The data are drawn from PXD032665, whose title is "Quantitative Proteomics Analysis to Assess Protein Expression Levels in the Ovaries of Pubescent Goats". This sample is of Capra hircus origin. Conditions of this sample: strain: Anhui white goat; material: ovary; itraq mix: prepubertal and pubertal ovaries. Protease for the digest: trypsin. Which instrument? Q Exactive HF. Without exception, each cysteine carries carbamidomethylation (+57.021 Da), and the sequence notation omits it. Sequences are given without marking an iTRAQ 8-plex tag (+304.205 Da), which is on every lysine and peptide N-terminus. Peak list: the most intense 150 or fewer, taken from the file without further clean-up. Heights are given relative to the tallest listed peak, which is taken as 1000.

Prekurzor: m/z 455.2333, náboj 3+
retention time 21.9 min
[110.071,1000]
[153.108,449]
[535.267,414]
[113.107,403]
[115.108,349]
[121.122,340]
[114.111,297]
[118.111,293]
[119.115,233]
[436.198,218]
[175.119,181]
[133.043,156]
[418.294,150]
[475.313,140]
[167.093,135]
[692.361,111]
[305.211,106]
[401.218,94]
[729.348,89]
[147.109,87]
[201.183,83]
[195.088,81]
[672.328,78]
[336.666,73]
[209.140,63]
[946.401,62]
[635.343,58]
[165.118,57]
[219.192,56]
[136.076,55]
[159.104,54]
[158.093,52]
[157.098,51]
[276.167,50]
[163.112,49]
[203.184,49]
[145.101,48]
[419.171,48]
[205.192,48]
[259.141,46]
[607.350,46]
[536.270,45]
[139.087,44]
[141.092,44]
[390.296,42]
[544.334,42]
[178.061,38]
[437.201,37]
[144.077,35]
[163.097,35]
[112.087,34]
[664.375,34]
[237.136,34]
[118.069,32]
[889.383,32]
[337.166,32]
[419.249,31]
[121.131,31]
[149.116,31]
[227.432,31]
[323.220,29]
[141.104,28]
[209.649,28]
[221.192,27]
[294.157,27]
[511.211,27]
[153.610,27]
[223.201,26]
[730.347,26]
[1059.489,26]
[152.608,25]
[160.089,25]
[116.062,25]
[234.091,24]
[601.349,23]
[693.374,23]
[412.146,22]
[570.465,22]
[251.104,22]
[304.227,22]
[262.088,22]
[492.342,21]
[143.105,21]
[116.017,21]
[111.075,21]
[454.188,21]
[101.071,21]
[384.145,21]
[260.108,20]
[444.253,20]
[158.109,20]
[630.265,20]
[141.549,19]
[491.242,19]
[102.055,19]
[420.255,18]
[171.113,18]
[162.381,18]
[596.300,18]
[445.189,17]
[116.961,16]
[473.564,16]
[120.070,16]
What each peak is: 110.07 Imm-H, 535.27 y4, 113.11 tag reporter, 115.11 tag reporter, 121.12 tag reporter, 114.11 tag reporter, 118.11 tag reporter, 119.12 tag reporter, 436.20 y3, 175.12 y1, 133.04 Imm-C(cam), 418.29 b1, 475.31 b2, 167.09 int(GH-CO), 692.36 b4, 305.21 intact tag, 729.35 y6, 195.09 int(GH), 672.33 y5, 336.67 y5++, 209.14 int(HV-CO), 946.40 y8, 635.34 b3, 158.09 y1-NH3, 276.17 y2, 419.17 y3-NH3, 259.14 y2-NH3, 607.35 a3, 536.27 y4 13C, 390.30 a1, 437.20 y3 13C, 112.09 Imm-R-NH3, 664.38 a4, 237.14 int(HV), 889.38 y7, 337.17 y5++ 13C, 294.16 int(GHV), 730.35 y6 13C, 234.09 int(CT-CO), 262.09 int(CT), 111.08 Imm-H 13C, 454.19 int(CGHV), 260.11 int(VC), 445.19 y7++
Candidate peptides:
#1 LGCGHVCTR	0.99
Molecular formula: C48[13C]7H94N19[15N]O16S2 | Calculated monoisotopic mass: 1362.6803 Da | Neutral mass: 1362.678 Da | Stretches of unproven order: none